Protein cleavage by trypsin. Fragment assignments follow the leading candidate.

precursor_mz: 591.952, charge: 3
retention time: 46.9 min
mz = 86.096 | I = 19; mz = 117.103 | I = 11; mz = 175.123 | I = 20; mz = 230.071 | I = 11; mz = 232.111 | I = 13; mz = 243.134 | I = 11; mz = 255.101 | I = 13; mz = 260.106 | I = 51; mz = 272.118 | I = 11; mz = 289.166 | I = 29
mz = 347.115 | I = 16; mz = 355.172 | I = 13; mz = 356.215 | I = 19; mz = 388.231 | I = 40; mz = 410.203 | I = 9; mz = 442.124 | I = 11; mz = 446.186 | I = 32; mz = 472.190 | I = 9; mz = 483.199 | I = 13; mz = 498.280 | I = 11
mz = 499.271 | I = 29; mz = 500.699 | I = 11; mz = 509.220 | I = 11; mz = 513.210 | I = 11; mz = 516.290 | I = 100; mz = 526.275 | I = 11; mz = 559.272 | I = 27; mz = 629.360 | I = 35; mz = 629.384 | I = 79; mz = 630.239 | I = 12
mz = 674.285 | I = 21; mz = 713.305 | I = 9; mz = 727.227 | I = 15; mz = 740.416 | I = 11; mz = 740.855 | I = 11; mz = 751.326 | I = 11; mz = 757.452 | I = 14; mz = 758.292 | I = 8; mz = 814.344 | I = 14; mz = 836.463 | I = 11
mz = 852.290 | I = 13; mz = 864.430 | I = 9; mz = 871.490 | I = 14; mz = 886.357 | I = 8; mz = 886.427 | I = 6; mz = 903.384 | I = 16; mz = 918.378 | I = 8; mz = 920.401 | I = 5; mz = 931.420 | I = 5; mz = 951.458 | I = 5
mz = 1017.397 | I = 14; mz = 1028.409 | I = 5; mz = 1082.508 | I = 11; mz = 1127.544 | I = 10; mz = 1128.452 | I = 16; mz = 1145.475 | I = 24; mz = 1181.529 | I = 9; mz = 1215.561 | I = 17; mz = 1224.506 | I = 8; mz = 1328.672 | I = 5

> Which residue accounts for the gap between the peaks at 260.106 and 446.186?
The distance between the peaks is 186.080, which fits the residue mass of tryptophan (W), 186.079.

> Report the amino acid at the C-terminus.
Arginine, R.

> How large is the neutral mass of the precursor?
1772.834 Da, i.e. (m/z − 1.00728) × 3.

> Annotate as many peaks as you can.
y2	289.17
y3	388.23
y4	516.29
y5	629.38
y7	871.49
y10	1215.56
y11	1328.67
b2	260.11
b3	446.19
b4	559.27
b5	674.29
b7	903.38
b8	1017.40
b9	1145.48
y4-H2O	498.28
y4-NH3	499.27
y6-NH3	740.42
b7-NH3	886.36
b9-NH3	1128.45
a2	232.11
L/I immonium	86.10

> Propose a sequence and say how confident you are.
{"VC[Carbamidomethyl]WLDDNNQIQVNR": "firm, 99%"}

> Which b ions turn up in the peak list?
b2, b3, b4, b5, b7, b8 and b9.

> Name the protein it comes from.
NADP-specific glutamate dehydrogenase (gdhA, P55990, Helicobacter pylori), residues 61 to 74.